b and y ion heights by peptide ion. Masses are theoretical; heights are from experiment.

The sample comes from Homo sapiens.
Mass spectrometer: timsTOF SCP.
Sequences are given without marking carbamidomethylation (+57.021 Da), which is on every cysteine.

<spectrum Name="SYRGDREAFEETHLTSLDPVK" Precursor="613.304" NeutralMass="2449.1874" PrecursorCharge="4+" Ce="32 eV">
<mzs>343.234 789.850 759.425 721.321 505.287 436.758 658.377 555.811 670.797 940.432 541.754 1009.568 1103.014 432.702 846.392 571.345 996.974 936.479 606.276 872.509 896.916 368.180 246.181 1152.548 579.252 458.261 1054.488 758.388</mzs>
<intensities>100.0 79.3 69.6 51.7 50.1 46.1 44.8 40.7 40.7 38.2 36.7 34.8 34.5 34.2 28.8 28.5 27.0 25.7 25.4 24.8 23.5 22.9 22.3 20.4 19.4 17.9 17.2 15.7</intensities>
<assignment>"y3" "b13^2" "y7" "b12^2" "y9^2" "y8^2" "y6" "y10^2" "b11^2" "b16^2" "b9^2" "y9" "b19^2" "b7^2" "b14^2" "y5" "b17^2" "y16^2" "b10^2" "y8" "b15^2" "b6^2" "y2" "b20^2" "b5" "y4" "b18^2" "y13^2"</assignment>
</spectrum>

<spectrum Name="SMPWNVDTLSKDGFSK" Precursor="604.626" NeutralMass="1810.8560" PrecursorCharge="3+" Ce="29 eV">
<mzs>491.764 681.357 748.873 655.833 797.399 234.145 384.698 438.235 768.389 553.262 1097.547</mzs>
<intensities>100.0 67.0 62.4 57.1 57.1 54.1 52.9 49.4 40.6 29.4 26.5</intensities>
<assignment>"y9^2" "y6" "y13^2" "y12^2" "y14^2" "y2" "y7^2" "y4" "y7" "y5" "y10"</assignment>
</spectrum>

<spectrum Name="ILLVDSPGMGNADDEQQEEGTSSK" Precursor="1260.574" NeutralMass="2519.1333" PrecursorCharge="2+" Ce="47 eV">
<mzs>227.175 554.355 439.328 865.390 795.461 926.502 1122.491 641.387 340.259 479.246 737.331 608.289 321.177</mzs>
<intensities>100.0 93.3 92.3 78.9 76.9 73.1 64.4 63.5 61.5 60.6 55.8 54.8 52.9</intensities>
<assignment>"b2" "b5" "b4" "y8" "b8" "b9" "y10" "b6" "b3" "y5" "y7" "y6" "y3"</assignment>
</spectrum>

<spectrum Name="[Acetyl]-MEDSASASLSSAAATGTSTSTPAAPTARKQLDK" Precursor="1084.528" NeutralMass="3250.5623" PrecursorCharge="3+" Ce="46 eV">
<mzs>648.375 836.455 734.266 915.489 821.298 1159.601 966.013 505.160 663.229 934.382 418.128 576.197 252.145</mzs>
<intensities>100.0 84.4 80.5 70.1 68.2 54.5 46.8 44.2 44.2 33.1 16.9 13.6 5.8</intensities>
<assignment>"y12^2" "y16^2" "b7" "y18^2" "b8" "y24^2" "y19^2" "b4" "b6" "b9" "b3" "b5" "y4^2"</assignment>
</spectrum>

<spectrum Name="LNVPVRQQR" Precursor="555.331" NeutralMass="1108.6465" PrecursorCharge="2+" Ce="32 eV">
<mzs>523.324 431.236 679.425 327.203 228.134 807.484 996.570</mzs>
<intensities>100.0 98.1 91.4 67.3 66.4 54.8 49.0</intensities>
<assignment>"b5" "y3" "b6" "b3" "b2" "b7" "y8"</assignment>
</spectrum>